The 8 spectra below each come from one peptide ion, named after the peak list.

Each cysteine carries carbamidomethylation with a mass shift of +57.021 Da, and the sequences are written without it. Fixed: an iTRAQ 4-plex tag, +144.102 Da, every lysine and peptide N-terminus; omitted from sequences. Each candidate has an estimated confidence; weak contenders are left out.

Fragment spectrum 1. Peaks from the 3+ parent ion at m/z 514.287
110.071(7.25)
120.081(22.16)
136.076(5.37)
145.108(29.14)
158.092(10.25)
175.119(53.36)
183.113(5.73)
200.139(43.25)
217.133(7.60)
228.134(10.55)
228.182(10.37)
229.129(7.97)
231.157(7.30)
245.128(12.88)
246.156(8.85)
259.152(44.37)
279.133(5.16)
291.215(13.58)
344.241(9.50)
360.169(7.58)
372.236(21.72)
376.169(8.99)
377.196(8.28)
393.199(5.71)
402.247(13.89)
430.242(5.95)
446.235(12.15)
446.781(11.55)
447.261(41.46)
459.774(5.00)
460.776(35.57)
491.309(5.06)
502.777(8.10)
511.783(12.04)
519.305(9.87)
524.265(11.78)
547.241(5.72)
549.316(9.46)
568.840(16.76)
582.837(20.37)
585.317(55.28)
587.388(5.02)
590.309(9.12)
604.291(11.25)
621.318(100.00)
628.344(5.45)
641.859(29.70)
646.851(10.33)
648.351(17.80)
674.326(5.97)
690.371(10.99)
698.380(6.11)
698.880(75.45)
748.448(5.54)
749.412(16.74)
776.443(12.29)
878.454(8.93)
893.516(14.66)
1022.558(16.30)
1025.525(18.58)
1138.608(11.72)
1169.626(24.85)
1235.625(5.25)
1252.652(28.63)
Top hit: NIFEKPFMAR
Probability: 99%
Peak labels: 175.119 y1, 246.156 y2, 377.196 y3, 524.265 y4, 621.318 y5, 893.516 y6, 447.261 y6++, 1022.558 y7, 511.783 y7++, 1169.626 y8, 585.317 y8++, 641.859 y9++, 259.152 b1, 372.236 b2, 519.305 b3, 648.351 b4, 460.776 b5++, 582.837 b7++, 158.092 y1-NH3, 229.129 y2-NH3, 360.169 y3-NH3, 604.291 y5-NH3, 502.777 y7-H2O++, 231.157 a1, 344.241 a2, 491.309 a3, 217.133 internal PF-CO, 245.128 internal PF, 376.169 internal PFM, 402.247 internal EK, 549.316 internal FEK, 120.081 Imm-F, 145.108 tag ion

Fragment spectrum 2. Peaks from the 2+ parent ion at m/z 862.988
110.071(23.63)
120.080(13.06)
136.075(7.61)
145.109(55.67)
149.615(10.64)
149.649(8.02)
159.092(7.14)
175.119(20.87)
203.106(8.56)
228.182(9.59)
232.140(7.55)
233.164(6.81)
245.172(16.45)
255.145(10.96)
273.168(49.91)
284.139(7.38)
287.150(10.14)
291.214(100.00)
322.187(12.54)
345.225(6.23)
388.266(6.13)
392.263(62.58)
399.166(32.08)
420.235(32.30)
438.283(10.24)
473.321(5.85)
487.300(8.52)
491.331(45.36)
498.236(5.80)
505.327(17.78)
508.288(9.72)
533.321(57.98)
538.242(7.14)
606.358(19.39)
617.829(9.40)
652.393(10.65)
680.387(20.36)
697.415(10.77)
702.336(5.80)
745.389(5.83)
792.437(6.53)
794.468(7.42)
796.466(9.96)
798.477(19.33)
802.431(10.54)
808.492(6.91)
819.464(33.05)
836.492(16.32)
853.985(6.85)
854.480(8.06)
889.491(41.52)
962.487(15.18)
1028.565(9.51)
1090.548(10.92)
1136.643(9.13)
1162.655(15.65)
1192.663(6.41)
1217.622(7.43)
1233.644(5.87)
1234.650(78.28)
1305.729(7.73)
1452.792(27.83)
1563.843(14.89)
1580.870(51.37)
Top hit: QFLFRPWDVTK
Probability: 99%
Peak labels: 291.214 y1, 392.263 y2, 491.331 y3, 606.358 y4, 792.437 y5, 889.491 y6, 1192.663 y8, 273.168 b1, 420.235 b2, 533.321 b3, 680.387 b4, 836.492 b5, 1234.650 b8, 617.829 b8++, 473.321 y3-H2O, 1028.565 y7-NH3, 819.464 b5-NH3, 1217.622 b8-NH3, 245.172 a1, 505.327 a3, 652.393 a4, 808.492 a5, 853.985 p-H2O++, 854.480 p-NH3++, 284.139 internal PW, 399.166 internal PWD, 498.236 internal PWDV, 120.080 Imm-F, 159.092 Imm-W, 145.109 tag ion

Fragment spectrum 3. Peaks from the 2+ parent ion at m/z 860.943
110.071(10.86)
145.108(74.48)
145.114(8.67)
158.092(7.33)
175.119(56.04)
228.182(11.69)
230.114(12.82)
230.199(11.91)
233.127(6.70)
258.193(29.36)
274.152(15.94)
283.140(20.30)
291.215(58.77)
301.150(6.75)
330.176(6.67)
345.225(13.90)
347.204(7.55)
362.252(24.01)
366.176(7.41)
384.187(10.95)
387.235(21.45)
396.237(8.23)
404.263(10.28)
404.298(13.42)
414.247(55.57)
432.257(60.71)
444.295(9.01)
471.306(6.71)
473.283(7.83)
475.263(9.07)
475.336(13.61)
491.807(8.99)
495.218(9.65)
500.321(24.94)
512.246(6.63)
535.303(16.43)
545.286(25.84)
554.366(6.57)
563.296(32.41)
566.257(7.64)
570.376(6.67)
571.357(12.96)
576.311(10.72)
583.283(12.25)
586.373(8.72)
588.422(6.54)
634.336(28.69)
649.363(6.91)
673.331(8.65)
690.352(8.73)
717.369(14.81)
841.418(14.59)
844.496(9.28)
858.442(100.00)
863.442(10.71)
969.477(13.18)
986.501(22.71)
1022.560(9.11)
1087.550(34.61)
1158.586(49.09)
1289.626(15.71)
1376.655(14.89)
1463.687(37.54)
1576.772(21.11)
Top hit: ISSMATQPANTQATR
Probability: 99%
Peak labels: 175.119 y1, 347.204 y3, 475.263 y4, 576.311 y5, 690.352 y6, 858.442 y8, 986.501 y9, 1087.550 y10, 1158.586 y11, 1289.626 y12, 1376.655 y13, 1463.687 y14, 258.193 b1, 345.225 b2, 432.257 b3, 563.296 b4, 634.336 b5, 863.442 b7, 158.092 y1-NH3, 330.176 y3-NH3, 673.331 y6-NH3, 841.418 y8-NH3, 969.477 y9-NH3, 414.247 b3-H2O, 545.286 b4-H2O, 717.369 b6-H2O, 230.199 a1, 404.263 a3, 535.303 a4, 230.114 internal TQ, 283.140 internal PAN, 301.150 internal ATQ, 384.187 internal PANT, 512.246 internal PANTQ, 583.283 internal PANTQA, 145.108 tag ion

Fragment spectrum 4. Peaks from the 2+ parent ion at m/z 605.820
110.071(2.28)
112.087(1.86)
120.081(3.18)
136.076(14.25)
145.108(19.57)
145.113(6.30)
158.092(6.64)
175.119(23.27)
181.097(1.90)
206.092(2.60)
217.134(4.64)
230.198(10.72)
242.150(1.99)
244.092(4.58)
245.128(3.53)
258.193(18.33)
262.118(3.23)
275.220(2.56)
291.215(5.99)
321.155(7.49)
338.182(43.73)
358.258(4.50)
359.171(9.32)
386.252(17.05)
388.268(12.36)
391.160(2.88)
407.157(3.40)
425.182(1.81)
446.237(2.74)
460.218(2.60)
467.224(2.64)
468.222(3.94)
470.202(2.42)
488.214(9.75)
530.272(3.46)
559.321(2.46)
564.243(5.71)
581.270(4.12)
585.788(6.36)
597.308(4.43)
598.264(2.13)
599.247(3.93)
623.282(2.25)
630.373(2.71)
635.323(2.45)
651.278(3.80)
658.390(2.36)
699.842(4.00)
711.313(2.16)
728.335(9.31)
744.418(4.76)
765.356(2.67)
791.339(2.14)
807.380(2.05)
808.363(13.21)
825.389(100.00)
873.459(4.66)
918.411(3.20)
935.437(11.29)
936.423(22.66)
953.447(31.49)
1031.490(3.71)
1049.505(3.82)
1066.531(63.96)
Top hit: LQPFNEYR
Probability: 99%
Peak labels: 175.119 y1, 338.182 y2, 467.224 y3, 581.270 y4, 728.335 y5, 825.389 y6, 953.447 y7, 258.193 b1, 386.252 b2, 630.373 b4, 744.418 b5, 873.459 b6, 158.092 y1-NH3, 321.155 y2-NH3, 564.243 y4-NH3, 711.313 y5-NH3, 807.380 y6-H2O, 808.363 y6-NH3, 935.437 y7-H2O, 936.423 y7-NH3, 468.222 y7-H2O++, 230.198 a1, 358.258 a2, 597.308 p-NH3++, 217.134 internal PF-CO, 244.092 internal NE, 245.128 internal PF, 262.118 internal FN, 359.171 internal PFN, 391.160 internal FNE, 407.157 internal NEY, 488.214 internal PFNE, 651.278 internal PFNEY, 112.087 Imm-R-NH3, 120.081 Imm-F, 136.076 Imm-Y, 145.108 tag ion

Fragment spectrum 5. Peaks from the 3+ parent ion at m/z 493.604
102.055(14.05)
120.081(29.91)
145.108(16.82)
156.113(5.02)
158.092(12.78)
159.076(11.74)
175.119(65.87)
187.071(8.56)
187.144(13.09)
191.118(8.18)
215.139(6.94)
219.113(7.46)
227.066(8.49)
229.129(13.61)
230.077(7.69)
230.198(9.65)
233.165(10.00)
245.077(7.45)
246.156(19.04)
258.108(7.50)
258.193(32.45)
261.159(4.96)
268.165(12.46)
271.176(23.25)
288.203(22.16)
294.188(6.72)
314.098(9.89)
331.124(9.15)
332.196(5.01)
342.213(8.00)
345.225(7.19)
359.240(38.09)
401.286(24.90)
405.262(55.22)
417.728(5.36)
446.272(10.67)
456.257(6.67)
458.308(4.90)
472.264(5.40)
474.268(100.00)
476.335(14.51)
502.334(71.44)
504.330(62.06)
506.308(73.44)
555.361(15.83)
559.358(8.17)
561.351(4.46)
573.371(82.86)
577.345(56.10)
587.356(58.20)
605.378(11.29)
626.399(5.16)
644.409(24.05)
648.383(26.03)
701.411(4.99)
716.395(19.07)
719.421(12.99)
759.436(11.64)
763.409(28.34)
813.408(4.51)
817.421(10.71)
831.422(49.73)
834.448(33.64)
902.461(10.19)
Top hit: ISEIEDAAFLAR
Probability: 99%
Peak labels: 175.119 y1, 246.156 y2, 359.240 y3, 506.308 y4, 577.345 y5, 648.383 y6, 763.409 y7, 258.193 b1, 345.225 b2, 474.268 b3, 587.356 b4, 716.395 b5, 831.422 b6, 902.461 b7, 158.092 y1-NH3, 229.129 y2-NH3, 342.213 y3-NH3, 456.257 b3-H2O, 813.408 b6-H2O, 230.198 a1, 446.272 a3, 559.358 a4, 159.076 internal DA-CO, 187.071 internal DA, 191.118 internal AF-CO, 219.113 internal AF, 227.066 internal ED-H2O, 233.165 internal FL-CO, 245.077 internal ED, 258.108 internal DAA, 261.159 internal FL, 332.196 internal AFL, 102.055 Imm-E, 120.081 Imm-F, 145.108 tag ion

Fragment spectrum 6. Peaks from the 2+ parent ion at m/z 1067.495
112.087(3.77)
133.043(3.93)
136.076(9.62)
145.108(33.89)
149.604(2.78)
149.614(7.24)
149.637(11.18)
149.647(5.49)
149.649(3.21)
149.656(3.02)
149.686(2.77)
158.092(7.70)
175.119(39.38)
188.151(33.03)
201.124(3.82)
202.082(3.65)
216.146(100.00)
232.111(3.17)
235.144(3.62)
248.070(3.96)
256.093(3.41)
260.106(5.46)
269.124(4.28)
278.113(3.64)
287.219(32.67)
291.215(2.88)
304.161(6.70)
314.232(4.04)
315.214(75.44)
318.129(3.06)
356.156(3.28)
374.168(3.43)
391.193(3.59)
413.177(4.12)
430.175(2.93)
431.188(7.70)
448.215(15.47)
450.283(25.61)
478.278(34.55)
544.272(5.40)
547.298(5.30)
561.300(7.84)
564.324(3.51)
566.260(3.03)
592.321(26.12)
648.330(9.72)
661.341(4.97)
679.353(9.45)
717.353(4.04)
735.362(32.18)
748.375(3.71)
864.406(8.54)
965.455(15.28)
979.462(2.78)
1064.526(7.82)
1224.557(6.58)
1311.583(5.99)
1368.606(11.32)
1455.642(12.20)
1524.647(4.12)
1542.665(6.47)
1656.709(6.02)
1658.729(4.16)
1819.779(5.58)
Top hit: AVYNSSGSCVTESSLGSER
Probability: 99%
Peak labels: 175.119 y1, 304.161 y2, 391.193 y3, 448.215 y4, 561.300 y5, 648.330 y6, 735.362 y7, 864.406 y8, 965.455 y9, 1064.526 y10, 1224.557 y11, 1311.583 y12, 1368.606 y13, 1455.642 y14, 1542.665 y15, 1656.709 y16, 1819.779 y17, 216.146 b1, 315.214 b2, 478.278 b3, 592.321 b4, 679.353 b5, 158.092 y1-NH3, 374.168 y3-NH3, 431.188 y4-NH3, 544.272 y5-NH3, 717.353 y7-H2O, 1524.647 y15-H2O, 661.341 b5-H2O, 748.375 b6-H2O, 188.151 a1, 287.219 a2, 450.283 a3, 564.324 a4, 201.124 internal VT, 202.082 internal NS, 232.111 internal CV-CO, 248.070 internal SC, 260.106 internal CV, 278.113 internal YN, 318.129 internal TES, 112.087 Imm-R-NH3, 133.043 Imm-C(cam), 136.076 Imm-Y, 145.108 tag ion

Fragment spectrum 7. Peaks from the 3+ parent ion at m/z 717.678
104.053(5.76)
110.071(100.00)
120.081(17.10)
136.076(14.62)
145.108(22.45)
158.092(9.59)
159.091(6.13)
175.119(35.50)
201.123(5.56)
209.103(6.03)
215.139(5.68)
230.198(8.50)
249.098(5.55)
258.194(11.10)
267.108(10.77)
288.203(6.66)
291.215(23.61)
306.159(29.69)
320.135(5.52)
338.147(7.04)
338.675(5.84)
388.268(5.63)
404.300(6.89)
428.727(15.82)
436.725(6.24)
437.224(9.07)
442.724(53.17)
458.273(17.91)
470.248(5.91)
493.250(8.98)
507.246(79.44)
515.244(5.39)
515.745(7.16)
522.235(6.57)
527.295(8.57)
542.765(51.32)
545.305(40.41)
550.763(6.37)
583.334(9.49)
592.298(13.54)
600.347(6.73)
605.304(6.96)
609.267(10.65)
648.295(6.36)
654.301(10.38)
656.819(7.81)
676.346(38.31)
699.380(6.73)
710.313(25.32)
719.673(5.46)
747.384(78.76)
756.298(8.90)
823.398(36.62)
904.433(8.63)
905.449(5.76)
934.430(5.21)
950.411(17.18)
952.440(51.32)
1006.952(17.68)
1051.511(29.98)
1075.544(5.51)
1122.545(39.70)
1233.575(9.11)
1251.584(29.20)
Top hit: IASEMAH(ox)EAVELTSSEMR
Probability: 98%
Peak labels: 175.119 y1, 306.159 y2, 522.235 y4, 609.267 y5, 710.313 y6, 823.398 y7, 952.440 y8, 1051.511 y9, 1122.545 y10, 1251.584 y11, 258.194 b1, 545.305 b4, 676.346 b5, 747.384 b6, 515.244 b8++, 550.763 b9++, 158.092 y1-NH3, 934.430 y8-H2O, 1233.575 y11-H2O, 527.295 b4-H2O, 230.198 a1, 388.268 a3, 215.139 internal LT, 104.053 Imm-M, 110.071 Imm-H, 145.108 tag ion

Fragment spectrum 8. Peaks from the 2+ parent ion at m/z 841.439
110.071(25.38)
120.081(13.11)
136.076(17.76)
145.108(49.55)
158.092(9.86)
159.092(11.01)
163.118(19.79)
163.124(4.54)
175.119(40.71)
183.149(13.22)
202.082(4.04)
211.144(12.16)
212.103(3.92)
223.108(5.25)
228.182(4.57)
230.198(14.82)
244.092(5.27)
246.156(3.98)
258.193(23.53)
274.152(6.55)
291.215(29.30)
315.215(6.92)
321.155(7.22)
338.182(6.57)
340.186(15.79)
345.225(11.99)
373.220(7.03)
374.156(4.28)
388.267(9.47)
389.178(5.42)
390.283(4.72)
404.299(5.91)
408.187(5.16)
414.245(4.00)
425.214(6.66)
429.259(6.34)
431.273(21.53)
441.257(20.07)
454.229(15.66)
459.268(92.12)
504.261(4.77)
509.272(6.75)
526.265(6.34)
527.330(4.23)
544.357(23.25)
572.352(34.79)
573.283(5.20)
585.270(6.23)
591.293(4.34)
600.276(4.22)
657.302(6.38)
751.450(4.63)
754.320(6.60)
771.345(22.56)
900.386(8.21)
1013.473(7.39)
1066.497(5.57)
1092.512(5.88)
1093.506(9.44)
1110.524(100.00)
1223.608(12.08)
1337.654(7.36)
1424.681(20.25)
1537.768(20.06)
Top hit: LSNLPLENMTSYR
Probability: 99%
Peak labels: 175.119 y1, 338.182 y2, 425.214 y3, 526.265 y4, 657.302 y5, 771.345 y6, 900.386 y7, 1013.473 y8, 1110.524 y9, 1223.608 y10, 1337.654 y11, 1424.681 y12, 258.193 b1, 345.225 b2, 459.268 b3, 572.352 b4, 158.092 y1-NH3, 321.155 y2-NH3, 408.187 y3-NH3, 754.320 y6-NH3, 1092.512 y9-H2O, 1093.506 y9-NH3, 441.257 b3-H2O, 230.198 a1, 431.273 a3, 544.357 a4, 183.149 internal LP-CO, 202.082 internal SN, 211.144 internal LP, 244.092 internal EN, 340.186 internal PLE, 454.229 internal PLEN, 585.270 internal PLENM, 136.076 Imm-Y, 145.108 tag ion

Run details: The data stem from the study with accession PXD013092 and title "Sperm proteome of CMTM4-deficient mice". The sample material stems from Mus musculus. Conditions of this sample: material: sperm; itraq mix: Cmtm4 knockout and wild type. Enzyme used for proteolysis: trypsin. MS instrument: Q Exactive.